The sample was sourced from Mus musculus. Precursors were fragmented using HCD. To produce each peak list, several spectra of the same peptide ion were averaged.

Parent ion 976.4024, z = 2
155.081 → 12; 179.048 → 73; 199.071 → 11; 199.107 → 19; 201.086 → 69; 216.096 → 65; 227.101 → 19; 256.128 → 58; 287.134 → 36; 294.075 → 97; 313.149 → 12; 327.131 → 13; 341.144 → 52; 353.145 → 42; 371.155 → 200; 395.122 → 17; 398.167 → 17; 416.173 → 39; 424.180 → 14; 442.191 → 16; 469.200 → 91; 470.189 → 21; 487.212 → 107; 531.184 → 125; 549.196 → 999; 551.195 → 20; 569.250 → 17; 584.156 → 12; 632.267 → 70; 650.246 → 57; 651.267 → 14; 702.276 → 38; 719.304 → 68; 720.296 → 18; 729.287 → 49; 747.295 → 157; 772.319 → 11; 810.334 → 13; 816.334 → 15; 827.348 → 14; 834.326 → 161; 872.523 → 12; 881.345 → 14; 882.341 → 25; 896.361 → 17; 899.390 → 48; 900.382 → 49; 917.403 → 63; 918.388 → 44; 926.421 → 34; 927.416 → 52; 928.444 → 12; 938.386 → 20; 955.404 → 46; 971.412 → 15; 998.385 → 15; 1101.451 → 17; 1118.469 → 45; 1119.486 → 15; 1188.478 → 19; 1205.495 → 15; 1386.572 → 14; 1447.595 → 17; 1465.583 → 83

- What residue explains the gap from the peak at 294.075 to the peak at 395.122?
  Gap: 101.047 | Match: threonine (T) | Residue mass: 101.048

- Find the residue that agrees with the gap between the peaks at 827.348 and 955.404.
  That is a gap of 128.056, so it matches glutamine (Q) (residue mass 128.059).

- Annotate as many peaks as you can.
  internal PG (155.081); y1 (179.048); internal PT (199.107); b2 (201.086); internal SQ (216.096); internal PE (227.101); internal TPG (256.128); internal SQA (287.134); y2 (294.075); internal PEN (341.144); internal PGTD (371.155); y3 (395.122); b4-18 (398.167); b4 (416.173); b5-18 (469.200); b5-17 (470.189); b5 (487.212); y5-18 (531.184); y5 (549.196); internal PTPGTD (569.250); internal PENQY (632.267); y6 (650.246); internal PENQYS (719.304); internal PENQYS M+1 (720.296); y7-18 (729.287); y7 (747.295); b8 (827.348); y8 (834.326); a9 (927.416); b9-17 (938.386); b9 (955.404); b10-17 (1101.451); b10 (1118.469); b10 M+1 (1119.486); b11-17 (1188.478); b11 (1205.495); b13-17 (1386.572); y13 (1465.583)

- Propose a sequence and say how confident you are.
    AESQAPENQYSPTPGTDC(cam), 0.99

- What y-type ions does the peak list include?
  y1, y2, y3, y5, y6, y7, y8 and y13.

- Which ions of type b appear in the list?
  b2, b4, b5, b8, b9, b10 and b11.

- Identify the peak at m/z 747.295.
  m/z 747.295 is labelled y7, which refers to the last 7 residues (PTPGTDC), charge 1+.

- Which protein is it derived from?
  Complement component C1q receptor (Cd93, O89103), residues 627 to 644.